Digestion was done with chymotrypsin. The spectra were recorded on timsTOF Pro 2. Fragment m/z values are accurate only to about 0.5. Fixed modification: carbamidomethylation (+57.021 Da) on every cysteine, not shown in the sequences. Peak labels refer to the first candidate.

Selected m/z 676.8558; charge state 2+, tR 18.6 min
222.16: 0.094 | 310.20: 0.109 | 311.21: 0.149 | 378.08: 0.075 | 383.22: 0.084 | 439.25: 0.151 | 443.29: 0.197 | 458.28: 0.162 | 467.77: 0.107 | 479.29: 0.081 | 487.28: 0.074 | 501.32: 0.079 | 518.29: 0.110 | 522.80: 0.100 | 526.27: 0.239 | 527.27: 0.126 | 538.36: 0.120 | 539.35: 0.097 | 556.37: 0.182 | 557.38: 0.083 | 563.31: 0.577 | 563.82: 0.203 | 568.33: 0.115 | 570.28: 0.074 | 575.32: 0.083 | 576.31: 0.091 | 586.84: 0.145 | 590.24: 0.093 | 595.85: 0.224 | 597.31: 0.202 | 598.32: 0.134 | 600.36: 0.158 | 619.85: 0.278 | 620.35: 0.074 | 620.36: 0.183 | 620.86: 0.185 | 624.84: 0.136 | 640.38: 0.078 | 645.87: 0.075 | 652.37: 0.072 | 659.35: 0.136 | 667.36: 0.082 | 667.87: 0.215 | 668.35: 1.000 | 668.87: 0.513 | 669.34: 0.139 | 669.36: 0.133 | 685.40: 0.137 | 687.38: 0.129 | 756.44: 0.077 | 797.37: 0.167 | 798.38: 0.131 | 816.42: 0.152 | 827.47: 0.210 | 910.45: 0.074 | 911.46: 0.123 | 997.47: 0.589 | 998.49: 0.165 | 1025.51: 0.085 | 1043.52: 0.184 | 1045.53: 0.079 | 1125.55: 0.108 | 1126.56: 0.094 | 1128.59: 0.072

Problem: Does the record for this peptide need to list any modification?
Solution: None.

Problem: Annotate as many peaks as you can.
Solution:
* 310.20 = y2
* 439.25 = y3
* 526.27 = y4
* 597.31 = y5
* 668.35 = y6
* 797.37 = y7
* 910.45 = y8
* 997.47 = y9
* 1125.55 = y10
* 563.31 = y10²⁺
* 619.85 = y11²⁺
* 443.29 = b4
* 556.37 = b5
* 685.40 = b6
* 756.44 = b7
* 827.47 = b8
* 1043.52 = b10
* 538.36 = b5-H2O
* 667.36 = b6-H2O
* 1025.51 = b10-H2O
* 667.87 = precursor-H2O²⁺
* 557.38 = b5 isotope
* 998.49 = y9 isotope
* 1126.56 = y10 isotope

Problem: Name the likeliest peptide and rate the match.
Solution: NLKSLEAASEKY (prob. 0.99)